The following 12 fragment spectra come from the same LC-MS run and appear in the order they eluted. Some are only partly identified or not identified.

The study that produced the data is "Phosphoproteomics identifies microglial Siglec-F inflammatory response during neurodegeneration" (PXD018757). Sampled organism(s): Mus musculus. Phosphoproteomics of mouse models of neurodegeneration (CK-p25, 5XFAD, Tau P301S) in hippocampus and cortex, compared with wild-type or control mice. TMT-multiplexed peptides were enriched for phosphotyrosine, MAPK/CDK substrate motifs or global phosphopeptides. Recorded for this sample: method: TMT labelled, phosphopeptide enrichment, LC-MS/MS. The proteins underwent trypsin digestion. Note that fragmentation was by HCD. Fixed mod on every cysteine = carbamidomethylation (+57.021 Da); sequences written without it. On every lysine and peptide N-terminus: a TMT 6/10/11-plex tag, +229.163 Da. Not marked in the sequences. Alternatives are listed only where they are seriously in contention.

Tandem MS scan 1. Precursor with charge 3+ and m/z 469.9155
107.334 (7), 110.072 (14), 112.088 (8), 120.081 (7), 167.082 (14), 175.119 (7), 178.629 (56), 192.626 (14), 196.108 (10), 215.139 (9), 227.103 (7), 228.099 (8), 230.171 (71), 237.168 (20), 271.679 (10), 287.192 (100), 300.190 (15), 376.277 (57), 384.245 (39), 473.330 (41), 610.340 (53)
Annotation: 376.28 [y1 +K]; 473.33 [y2 +P]; 237.17 [y2++]; 287.19 [b1 +G]; 384.25 [b2 +P]; 610.34 [b4 +PE]; 271.68 [y3-H3PO4++]; 300.19 [y4-H3PO4++]; 227.10 [internal PE]; 230.17 [whole tag]
Proposed peptide: GPPETGS[Phospho]PK - 98%
Calculated monoisotopic mass: 1406.7212 Da | From protein: Ankyrin-1 (Ank1, Q02357) | Taxon: Mus musculus | Residues whose order the peaks leave open: P3-E4, T5-S7

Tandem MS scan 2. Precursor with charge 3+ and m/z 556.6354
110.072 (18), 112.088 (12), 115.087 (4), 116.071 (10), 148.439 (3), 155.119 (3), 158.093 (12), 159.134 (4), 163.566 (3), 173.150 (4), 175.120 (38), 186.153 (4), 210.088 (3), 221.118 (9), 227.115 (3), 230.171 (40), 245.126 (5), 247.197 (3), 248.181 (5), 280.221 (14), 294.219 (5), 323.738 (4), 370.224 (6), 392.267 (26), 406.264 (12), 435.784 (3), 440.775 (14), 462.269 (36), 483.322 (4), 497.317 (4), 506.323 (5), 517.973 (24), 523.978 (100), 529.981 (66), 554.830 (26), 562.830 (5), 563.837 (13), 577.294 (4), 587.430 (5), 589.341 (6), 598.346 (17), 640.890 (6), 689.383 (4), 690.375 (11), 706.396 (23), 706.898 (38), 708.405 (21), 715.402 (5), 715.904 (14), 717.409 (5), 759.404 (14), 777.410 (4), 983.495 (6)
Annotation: 175.12 [y1 +R]; 462.27 [y4 +SLS]; 577.29 [y5 +D]; 690.38 [y6 +L]; 587.43 [b1 +K]; 294.22 [b1++]; 406.26 [b3++ +SH]; 158.09 [y1-NH3]; 245.13 [y2-NH3]; 759.40 [y7-H3PO4]; 983.50 [y9-H3PO4]; 440.78 [b4-H3PO4++]; 497.32 [b5-H3PO4++]; 554.83 [b6-H3PO4++]; 598.35 [b7-H3PO4++]; 523.98 [precursor-H3PO4+++]; 110.07 [imm. H]; 112.09 [imm. R-NH3]; 230.17 [whole tag]
Proposed peptide: KSHS[Phospho]LDSLSR - 98%
Calculated monoisotopic mass: 1666.8809 Da | From protein: Coiled-coil domain-containing protein 177 (Ccdc177, Q3UHB8) | Taxon: Mus musculus | Residues whose order the peaks leave open: S2-H3, S7-S9

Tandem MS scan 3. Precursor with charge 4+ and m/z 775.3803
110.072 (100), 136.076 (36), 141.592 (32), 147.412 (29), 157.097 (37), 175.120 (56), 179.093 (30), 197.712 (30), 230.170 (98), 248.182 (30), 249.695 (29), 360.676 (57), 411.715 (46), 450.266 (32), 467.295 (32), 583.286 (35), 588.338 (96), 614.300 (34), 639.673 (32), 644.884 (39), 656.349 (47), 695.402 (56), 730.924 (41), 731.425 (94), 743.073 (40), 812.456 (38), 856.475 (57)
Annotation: 175.12 [y1 +R]; 588.34 [y9++]; 644.88 [y10++ +L]; 695.40 [y11++ +T]; 730.92 [y12++ +A]; 812.46 [y13++ +Y]; 450.27 [b2-CH4SO]; 583.29 [b3-H3PO4]; 360.68 [b4-H3PO4++]; 110.07 [imm. H]; 136.08 [imm. Y]; 230.17 [whole tag]
Proposed peptide: M[Oxidation]HS[Phospho]HPSASNNSYATLGQSQTAAKR - 80%

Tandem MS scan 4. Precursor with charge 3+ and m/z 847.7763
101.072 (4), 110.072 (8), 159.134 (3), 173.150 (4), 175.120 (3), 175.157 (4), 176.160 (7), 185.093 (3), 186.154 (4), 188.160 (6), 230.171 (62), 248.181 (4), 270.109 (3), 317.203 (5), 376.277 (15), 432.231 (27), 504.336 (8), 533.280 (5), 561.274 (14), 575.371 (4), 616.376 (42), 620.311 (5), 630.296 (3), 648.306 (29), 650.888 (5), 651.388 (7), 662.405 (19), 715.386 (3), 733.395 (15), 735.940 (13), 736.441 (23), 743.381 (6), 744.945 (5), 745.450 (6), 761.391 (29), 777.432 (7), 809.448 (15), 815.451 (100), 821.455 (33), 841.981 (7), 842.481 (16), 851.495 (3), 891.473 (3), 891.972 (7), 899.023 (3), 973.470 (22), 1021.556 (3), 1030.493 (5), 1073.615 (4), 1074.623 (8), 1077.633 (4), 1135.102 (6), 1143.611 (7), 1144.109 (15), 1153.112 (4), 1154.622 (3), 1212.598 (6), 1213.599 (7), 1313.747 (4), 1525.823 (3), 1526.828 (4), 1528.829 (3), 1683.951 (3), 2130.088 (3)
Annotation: 376.28 [y1 +K]; 504.34 [y2 +Q]; 575.37 [y3 +A]; 662.41 [y4 +S]; 777.43 [y5 +D]; 616.38 [y7++ +PK]; 317.20 [b1 +S]; 432.23 [b2 +D]; 561.27 [b3 +E]; 648.31 [b4 +S]; 761.39 [b5 +L]; 973.47 [b7 +PD]; 1030.49 [b8 +G]; 650.89 [y8-H3PO4++]; 735.94 [y10-H3PO4++]; 841.98 [y12-H3PO4++]; 630.30 [b4-H2O]; 743.38 [b5-H2O]; 1212.60 [b10-H3PO4]; 891.47 [b13-H3PO4++]; 533.28 [a3]; 620.31 [a4]; 733.40 [a5]; 270.11 [internal PDG]; 101.07 [imm. Q]; 230.17 [whole tag]; 651.39 [y8-H3PO4++ iso1]; 1213.60 [b10-H3PO4 iso1]
Proposed peptide: SDESLPDGLS[Phospho]PKDSAQK - 99%
Calculated monoisotopic mass: 2540.2980 Da | From protein: RING finger protein 214 (Rnf214, Q8BFU3) | Taxon: Mus musculus | Residues whose order the peaks leave open: P6-D7, L9-S10, P11-K12

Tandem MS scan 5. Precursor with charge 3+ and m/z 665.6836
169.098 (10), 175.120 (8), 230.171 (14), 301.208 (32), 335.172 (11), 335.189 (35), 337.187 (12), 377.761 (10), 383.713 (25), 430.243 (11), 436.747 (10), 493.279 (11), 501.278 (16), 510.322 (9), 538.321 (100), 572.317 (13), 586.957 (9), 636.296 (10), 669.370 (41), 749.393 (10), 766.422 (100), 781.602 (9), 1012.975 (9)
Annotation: 175.12 [y1 +R]; 430.24 [y4 +PTG]; 501.28 [y5 +A]; 572.32 [y6 +A]; 669.37 [y7 +P]; 335.19 [y7++]; 766.42 [y8 +P]; 383.71 [y8++]; 301.21 [b1 +A]; 636.30 [b4 +PS[Phospho]A]; 749.39 [y8-NH3]; 538.32 [b4-H3PO4]; 169.10 [internal AP]; 337.19 [internal PPAA]; 230.17 [whole tag]
Proposed peptide: APS[Phospho]APPGTGALPPAAPTGR - 90%
Calculated monoisotopic mass: 1994.0189 Da | From protein: Probable E3 ubiquitin-protein ligase IRF2BPL (Irf2bpl, Q8K3X4) | Taxon: Mus musculus | Residues whose order the peaks leave open: P2-A4, P5-L11, P16-G18

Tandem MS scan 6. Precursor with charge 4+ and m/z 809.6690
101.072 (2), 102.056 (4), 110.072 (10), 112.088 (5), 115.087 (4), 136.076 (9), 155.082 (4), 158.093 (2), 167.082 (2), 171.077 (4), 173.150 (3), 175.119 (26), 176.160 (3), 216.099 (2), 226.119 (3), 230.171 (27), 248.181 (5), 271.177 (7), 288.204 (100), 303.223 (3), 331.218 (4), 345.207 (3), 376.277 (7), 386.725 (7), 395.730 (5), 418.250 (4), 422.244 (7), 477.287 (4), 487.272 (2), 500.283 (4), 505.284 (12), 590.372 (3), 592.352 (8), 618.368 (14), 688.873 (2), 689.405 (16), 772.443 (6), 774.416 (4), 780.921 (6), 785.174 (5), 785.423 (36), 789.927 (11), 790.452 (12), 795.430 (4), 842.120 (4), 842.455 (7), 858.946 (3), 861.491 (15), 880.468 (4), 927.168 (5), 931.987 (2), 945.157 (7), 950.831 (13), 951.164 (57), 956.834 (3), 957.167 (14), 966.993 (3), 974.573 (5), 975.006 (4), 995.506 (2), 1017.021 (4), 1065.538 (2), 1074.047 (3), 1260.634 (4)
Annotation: 175.12 [y1 +R]; 288.20 [y2 +L]; 500.28 [y4 +PD]; 331.22 [b1 +T]; 418.25 [b2 +S]; 505.28 [b3 +S]; 618.37 [b4 +I]; 689.41 [b5 +A]; 790.45 [b6 +T]; 861.49 [b7 +A]; 974.57 [b8 +L]; 795.43 [b23+++]; 158.09 [y1-NH3]; 271.18 [y2-NH3]; 688.87 [y13-H3PO4++]; 975.01 [y20-H3PO4++]; 487.27 [b3-H2O]; 772.44 [b6-H2O]; 303.22 [a1]; 477.29 [a3]; 590.37 [a4]; 785.17 [precursor-H3PO4++++]; 216.10 [internal NT]; 101.07 [imm. Q]; 112.09 [imm. R-NH3]; 230.17 [whole tag]
Proposed peptide: TSSIATALNTSGAGGSRPAQAVRAS[Phospho]NPDLR - 80%; alternatively TSSIATALNTS[Phospho]GAGGSRPAQAVRASNPDLR - 10%; alternatively TSSIATALNTSGAGGS[Phospho]RPAQAVRASNPDLR - 10%
From protein: Misshapen-like kinase 1 (Mink1, Q9JM52) | Taxon: Mus musculus

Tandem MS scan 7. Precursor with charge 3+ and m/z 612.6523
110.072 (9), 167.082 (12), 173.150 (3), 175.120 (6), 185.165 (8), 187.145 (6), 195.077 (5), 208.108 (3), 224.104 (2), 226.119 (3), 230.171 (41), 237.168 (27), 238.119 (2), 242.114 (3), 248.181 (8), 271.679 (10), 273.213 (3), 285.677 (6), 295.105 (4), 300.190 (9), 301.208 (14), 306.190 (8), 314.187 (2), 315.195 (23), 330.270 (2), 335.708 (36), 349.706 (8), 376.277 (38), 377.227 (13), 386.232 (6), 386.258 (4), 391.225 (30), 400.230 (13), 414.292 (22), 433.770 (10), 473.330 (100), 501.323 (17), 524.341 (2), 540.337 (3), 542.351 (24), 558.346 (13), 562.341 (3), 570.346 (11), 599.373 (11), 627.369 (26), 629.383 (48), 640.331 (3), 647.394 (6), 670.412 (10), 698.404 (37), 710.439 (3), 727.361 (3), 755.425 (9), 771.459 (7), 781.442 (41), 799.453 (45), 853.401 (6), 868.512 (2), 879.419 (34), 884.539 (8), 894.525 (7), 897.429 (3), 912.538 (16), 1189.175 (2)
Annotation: 376.28 [y1 +K]; 473.33 [y2 +P]; 237.17 [y2++]; 640.33 [y3 +S[Phospho]]; 727.36 [y4 +S]; 301.21 [b1 +A]; 414.29 [b2 +L]; 501.32 [b3 +S]; 558.35 [b4 +G]; 897.43 [b7 +S[Phospho]AT]; 542.35 [y3-H3PO4]; 271.68 [y3-H3PO4++]; 629.38 [y4-H3PO4]; 315.20 [y4-H3PO4++]; 540.34 [b4-H2O]; 627.37 [b5-H3PO4]; 698.40 [b6-H3PO4]; 799.45 [b7-H3PO4]; 879.42 [b7-H2O]; 912.54 [b8-H3PO4]; 273.21 [a1]; 300.19 [internal LVS]; 230.17 [whole tag]
Proposed peptide: ALSGS[Phospho]ATLVSS[Phospho]PK - 99%
Calculated monoisotopic mass: 1834.9248 Da | From protein: Transmembrane and coiled-coil domains protein 2 (Tmcc2, Q80W04) | Taxon: Mus musculus | Residues whose order the peaks leave open: S5-T7, L8-V9

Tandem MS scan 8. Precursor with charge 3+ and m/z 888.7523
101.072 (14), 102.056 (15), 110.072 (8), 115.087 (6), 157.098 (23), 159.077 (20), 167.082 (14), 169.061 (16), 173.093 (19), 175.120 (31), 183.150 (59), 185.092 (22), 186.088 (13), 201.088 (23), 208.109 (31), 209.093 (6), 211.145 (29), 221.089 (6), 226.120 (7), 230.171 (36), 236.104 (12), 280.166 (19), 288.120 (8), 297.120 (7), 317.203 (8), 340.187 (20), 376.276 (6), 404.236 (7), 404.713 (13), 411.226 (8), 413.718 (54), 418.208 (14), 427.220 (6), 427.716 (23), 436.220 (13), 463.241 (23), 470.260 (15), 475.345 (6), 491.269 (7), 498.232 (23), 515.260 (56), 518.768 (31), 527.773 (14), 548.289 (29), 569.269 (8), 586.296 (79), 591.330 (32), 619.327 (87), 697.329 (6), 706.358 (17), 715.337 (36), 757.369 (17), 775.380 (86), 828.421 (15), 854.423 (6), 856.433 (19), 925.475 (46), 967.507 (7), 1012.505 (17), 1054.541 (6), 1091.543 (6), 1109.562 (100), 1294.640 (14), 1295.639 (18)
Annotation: 175.12 [y1 +R]; 418.21 [y3 +NE]; 515.26 [y4 +P]; 586.30 [y5 +A]; 715.34 [y6 +E]; 828.42 [y7 +L]; 925.48 [y8 +P]; 463.24 [y8++]; 1012.51 [y9 +S]; 1109.56 [y10 +P]; 1294.64 [y12 +GQ]; 317.20 [b1 +S]; 404.24 [b2 +S]; 491.27 [b3 +S]; 548.29 [b4 +G]; 619.33 [b5 +A]; 706.36 [b6 +S]; 498.23 [y4-NH3]; 569.27 [y5-NH3]; 697.33 [y6-H2O]; 1091.54 [y10-H2O]; 775.38 [b7-H3PO4]; 591.33 [a5]; 157.10 [internal PS-CO]; 159.08 [internal AS]; 167.08 [internal PS-H2O]; 173.09 [internal AE-CO]; 183.15 [internal PL-CO]; 185.09 [internal PS]; 186.09 [internal GQ]; 201.09 [internal AE]; 211.15 [internal PL]; 226.12 [internal QP]; 288.12 [internal SAE]; 340.19 [internal PLE]; 411.23 [internal PLEA]; 427.22 [internal SPLE]; 101.07 [imm. Q]; 102.06 [imm. E]; 230.17 [whole tag]; 1295.64 [y12 iso1]
Proposed peptide: SSSGASS[Phospho]PLSAEGQPSPLEAPNER - 95%
Calculated monoisotopic mass: 2663.2279 Da | From protein: Kinesin-like protein KIF1A (Kif1a, P33173) | Taxon: Mus musculus | Residues whose order the peaks leave open: S7-E12, G13-Q14, N22-E23

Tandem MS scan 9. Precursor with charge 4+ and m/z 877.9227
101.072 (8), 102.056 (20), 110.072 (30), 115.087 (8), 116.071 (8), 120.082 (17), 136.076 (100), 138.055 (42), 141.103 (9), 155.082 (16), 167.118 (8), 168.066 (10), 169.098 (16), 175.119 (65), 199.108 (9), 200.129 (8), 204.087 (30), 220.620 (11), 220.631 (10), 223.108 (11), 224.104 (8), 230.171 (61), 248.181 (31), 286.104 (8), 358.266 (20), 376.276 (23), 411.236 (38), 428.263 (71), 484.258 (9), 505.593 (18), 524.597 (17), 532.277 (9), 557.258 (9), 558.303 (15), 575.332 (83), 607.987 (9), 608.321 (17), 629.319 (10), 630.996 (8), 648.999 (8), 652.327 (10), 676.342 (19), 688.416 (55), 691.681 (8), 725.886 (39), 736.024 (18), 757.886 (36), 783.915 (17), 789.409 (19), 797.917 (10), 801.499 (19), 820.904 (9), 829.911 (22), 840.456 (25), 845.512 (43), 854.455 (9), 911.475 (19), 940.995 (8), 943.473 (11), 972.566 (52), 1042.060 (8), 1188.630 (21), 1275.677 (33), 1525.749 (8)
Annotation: 175.12 [y1 +R]; 428.26 [y4 +PGV]; 575.33 [y5 +F]; 688.42 [y6 +I]; 801.50 [y7 +L]; 972.57 [y9 +GN]; 1188.63 [y11 +SE]; 1275.68 [y12 +S]; 557.26 [b12+++]; 411.24 [y4-NH3]; 558.30 [y5-NH3]; 840.46 [b5-NH3]; 757.89 [b11-H3PO4++]; 829.91 [b13-H3PO4++]; 943.47 [b15-H3PO4++]; 155.08 [internal PG]; 101.07 [imm. Q]; 102.06 [imm. E]; 120.08 [imm. F]; 136.08 [imm. Y]; 230.17 [whole tag]
Proposed peptide: M[Oxidation]VRQPSRES[Phospho]TDGSINSYSSEGNLIFPGVR - 35%; alternatively M[Oxidation]VRQPS[Phospho]RESTDGSINSYSSEGNLIFPGVR - 30%; alternatively M[Oxidation]VRQPSREST[Phospho]DGSINSYSSEGNLIFPGVR - 20%
From protein: Regulating synaptic membrane exocytosis protein 1 (Rims1, Q99NE5) | Taxon: Mus musculus

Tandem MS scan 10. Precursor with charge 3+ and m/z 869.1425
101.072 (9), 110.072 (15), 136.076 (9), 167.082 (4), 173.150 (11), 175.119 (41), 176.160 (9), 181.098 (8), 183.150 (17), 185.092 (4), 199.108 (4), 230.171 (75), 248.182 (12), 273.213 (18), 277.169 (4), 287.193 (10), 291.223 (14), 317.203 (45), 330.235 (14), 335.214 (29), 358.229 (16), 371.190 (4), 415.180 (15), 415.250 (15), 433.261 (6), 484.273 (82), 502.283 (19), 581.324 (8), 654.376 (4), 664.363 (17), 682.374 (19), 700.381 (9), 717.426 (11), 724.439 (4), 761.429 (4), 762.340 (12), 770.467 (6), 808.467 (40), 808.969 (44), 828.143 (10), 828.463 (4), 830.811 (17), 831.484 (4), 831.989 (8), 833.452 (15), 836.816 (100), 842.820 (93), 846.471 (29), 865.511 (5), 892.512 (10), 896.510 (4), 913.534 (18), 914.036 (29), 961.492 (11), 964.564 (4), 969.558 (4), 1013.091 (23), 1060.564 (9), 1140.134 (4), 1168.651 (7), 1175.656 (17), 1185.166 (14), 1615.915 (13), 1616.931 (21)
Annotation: 175.12 [y1 +R]; 717.43 [y7]; 846.47 [y8 +E]; 961.49 [y9 +D]; 1060.56 [y10 +V]; 1615.92 [y13 +PTK]; 808.47 [y13++]; 913.53 [y15++ +PL]; 287.19 [b1 +G]; 358.23 [b2 +A]; 415.25 [b3 +G]; 502.28 [b4 +S]; 828.46 [y8-H2O]; 484.27 [b4-H2O]; 581.32 [b5-H2O]; 682.37 [b6-H3PO4]; 762.34 [b6-H2O]; 892.51 [b8-H3PO4]; 724.44 [b11-H3PO4++]; 831.48 [b13-H3PO4++]; 330.24 [a2]; 415.18 [internal VDEA]; 770.47 [internal PTKVD]; 230.17 [whole tag]; 808.97 [y13++ iso1]; 914.04 [y15++ iso1]; 1616.93 [y13 iso1]
Proposed peptide: GAGSPT[Phospho]PLPTKVDEATSGLIR - 60%; alternatively GAGS[Phospho]PTPLPTKVDEATSGLIR - 35%
From protein: BRD4-interacting chromatin-remodeling complex-associated protein (Bicra, F8VPZ9) | Taxon: Mus musculus

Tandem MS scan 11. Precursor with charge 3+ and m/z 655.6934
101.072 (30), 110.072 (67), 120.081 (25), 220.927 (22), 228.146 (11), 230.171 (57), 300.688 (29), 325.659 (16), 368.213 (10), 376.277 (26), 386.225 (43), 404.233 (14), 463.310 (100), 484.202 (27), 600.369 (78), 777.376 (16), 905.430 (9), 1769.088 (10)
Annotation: 376.28 [y1 +K]; 463.31 [y2 +S]; 600.37 [y3 +H]; 300.69 [y3++]; 484.20 [b2 +SS[Phospho]]; 777.38 [b5 +PPV]; 905.43 [b6 +Q]; 386.23 [b2-H3PO4]; 101.07 [imm. Q]; 110.07 [imm. H]; 120.08 [imm. F]; 230.17 [whole tag]
Proposed peptide: SS[Phospho]PPVQFSLLHSK - 65%; alternatively S[Phospho]SPPVQFSLLHSK - 30%
From protein: AP-2 complex subunit alpha-1 (Ap2a1, P17426) | Taxon: Mus musculus

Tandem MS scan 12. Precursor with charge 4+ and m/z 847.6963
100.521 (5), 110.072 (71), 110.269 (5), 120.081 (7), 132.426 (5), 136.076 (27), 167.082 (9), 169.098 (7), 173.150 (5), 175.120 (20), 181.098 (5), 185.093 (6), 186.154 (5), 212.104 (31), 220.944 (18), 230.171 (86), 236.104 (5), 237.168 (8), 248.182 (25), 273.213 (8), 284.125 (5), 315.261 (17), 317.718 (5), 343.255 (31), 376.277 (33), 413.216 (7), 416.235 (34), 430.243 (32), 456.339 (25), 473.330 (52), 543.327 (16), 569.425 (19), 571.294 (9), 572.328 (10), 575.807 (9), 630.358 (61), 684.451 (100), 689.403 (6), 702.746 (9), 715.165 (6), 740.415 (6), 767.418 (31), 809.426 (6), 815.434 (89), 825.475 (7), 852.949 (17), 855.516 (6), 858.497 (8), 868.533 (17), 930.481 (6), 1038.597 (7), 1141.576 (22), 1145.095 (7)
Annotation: 175.12 [y1 +R]; 430.24 [y4 +PSA]; 543.33 [y5 +L]; 630.36 [y6 +S]; 767.42 [y7 +H]; 930.48 [y8 +Y]; 1141.58 [y10 +PN]; 571.29 [y10++]; 343.26 [b1 +L]; 456.34 [b2 +L]; 569.43 [b3 +L]; 684.45 [b4 +D]; 868.53 [b6 +PS]; 413.22 [y4-NH3]; 1038.60 [b8-H3PO4]; 315.26 [a1]; 167.08 [internal PS-H2O]; 185.09 [internal PS]; 212.10 [internal PN]; 110.07 [imm. H]; 136.08 [imm. Y]; 230.17 [whole tag]
Proposed peptide: LLLDPSST[Phospho]PTKALNGAEPNYHSLPSAR - 65%; alternatively LLLDPSS[Phospho]TPTKALNGAEPNYHSLPSAR - 20%; alternatively LLLDPSSTPT[Phospho]KALNGAEPNYHSLPSAR - 10%
From protein: Ragulator complex protein LAMTOR1 (Lamtor1, Q9CQ22) | Taxon: Mus musculus